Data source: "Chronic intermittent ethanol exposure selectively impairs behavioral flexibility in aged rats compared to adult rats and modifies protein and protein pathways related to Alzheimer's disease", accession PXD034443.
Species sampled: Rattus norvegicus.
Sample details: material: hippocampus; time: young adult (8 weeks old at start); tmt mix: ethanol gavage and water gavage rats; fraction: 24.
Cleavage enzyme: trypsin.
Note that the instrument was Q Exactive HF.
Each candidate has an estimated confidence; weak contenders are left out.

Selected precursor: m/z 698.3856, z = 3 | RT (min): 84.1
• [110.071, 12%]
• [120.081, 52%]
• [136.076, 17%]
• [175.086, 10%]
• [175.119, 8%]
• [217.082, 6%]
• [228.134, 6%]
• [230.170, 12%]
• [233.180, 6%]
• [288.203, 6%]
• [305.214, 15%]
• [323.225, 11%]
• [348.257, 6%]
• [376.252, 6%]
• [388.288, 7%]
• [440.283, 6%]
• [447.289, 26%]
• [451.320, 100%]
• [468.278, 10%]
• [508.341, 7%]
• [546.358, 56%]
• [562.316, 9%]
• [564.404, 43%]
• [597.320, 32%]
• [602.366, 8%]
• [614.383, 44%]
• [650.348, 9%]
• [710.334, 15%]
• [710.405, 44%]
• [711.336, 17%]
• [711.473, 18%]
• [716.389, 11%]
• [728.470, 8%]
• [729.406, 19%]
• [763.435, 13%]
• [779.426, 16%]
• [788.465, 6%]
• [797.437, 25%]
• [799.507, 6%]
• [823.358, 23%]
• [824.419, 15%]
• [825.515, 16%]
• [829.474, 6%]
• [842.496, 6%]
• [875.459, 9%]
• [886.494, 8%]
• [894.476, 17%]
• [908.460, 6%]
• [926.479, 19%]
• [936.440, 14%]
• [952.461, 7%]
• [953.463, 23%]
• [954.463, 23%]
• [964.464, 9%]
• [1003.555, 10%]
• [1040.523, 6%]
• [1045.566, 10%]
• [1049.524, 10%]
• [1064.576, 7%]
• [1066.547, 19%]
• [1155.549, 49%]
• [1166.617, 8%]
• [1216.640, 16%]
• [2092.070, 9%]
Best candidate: [+304.2071]-YELSENDLNFIK[+304.2071] (very strong, 99%)
Modified residues: a TMTpro tag on the N-terminus and a TMTpro tag on K12 | Formula: C83[13C]14H151N17[15N]4O29 | Theoretical neutral mass: 2092.1338 Da | Explained intensity: 46% | Backbone bonds with an ion: 11 of 11 | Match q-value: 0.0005 | Precursor neutral mass: 2092.135 Da | Termini: one end was not made by the enzyme | Stretches of unproven order: none
What each peak is:
120.081,Imm-F
136.076,Imm-Y
217.082,SE internal
228.134,LN internal
305.214,tag ion
440.283,a1
451.320,y1
468.278,b1
564.404,y2
597.320,b2
710.405,b3
711.473,y3
779.426,b4-H2O
797.437,b4
825.515,y4
908.460,b5-H2O
926.479,b5
1040.523,b6
1155.549,b7